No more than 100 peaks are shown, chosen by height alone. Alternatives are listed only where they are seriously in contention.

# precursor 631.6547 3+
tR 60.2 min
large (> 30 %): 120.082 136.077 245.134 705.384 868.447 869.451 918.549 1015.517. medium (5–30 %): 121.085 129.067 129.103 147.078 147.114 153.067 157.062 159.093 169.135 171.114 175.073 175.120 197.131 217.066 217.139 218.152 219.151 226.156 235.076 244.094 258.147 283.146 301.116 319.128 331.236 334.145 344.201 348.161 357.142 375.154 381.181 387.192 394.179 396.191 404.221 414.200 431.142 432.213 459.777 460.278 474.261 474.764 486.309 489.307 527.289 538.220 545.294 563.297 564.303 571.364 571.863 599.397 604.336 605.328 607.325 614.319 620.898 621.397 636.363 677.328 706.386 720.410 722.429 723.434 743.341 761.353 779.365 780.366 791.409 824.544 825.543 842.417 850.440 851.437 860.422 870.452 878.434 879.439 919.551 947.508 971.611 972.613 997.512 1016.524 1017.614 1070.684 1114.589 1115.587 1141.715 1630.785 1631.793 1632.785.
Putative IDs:
  SSSGILSM(+15.99)VFYTDSAIAK, near certain
Monoisotopic mass: 1891.9237 Da
Explained intensity: 56%
Bonds covered: 13 of 17
Source protein: Neuropilin-1 (NRP1, O14786)
Organism: Homo sapiens
Annotation:
y8 868.447
imm F 120.082
y7 705.384
y9 1015.517
imm Y 136.077
y8 isotope 869.451
y9 isotope 1016.524
y6 604.336
y5 489.307
y10 1114.589
y7 isotope 706.386
a2 147.078
b2 175.073
y2 218.152
int(SM(+15.99)) 235.076
y1-H2O 129.103
y8-H2O 850.440
y3 331.236
b8-H2O 761.353
b4-H2O 301.116
int(SM(+15.99)V) 334.145
b8 779.365
b9 878.434
int(SGI) 258.147
b5 432.213
y10 isotope 1115.587
b5-H2O 414.200
b3-H2O 244.094
y9-H2O 997.512
int(GI) 171.114
imm F isotope 121.085
y1 147.114
b4 319.128
b8 isotope 780.366
int(LSM(+15.99)) 348.161
b6-H2O 527.289
int(SM(+15.99)-H2O) 217.066
int(TDSA) 375.154
b7-H2O 614.319
b6 545.294
y8 2nd isotope 870.452
y8-H2O isotope 851.437
b2-H2O 157.062
b9 isotope 879.439
b9-H2O 860.422
int(DSAI) 387.192

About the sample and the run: Source organism: Homo sapiens. The digest was prepared with trypsin. Fragmentation was done with HCD.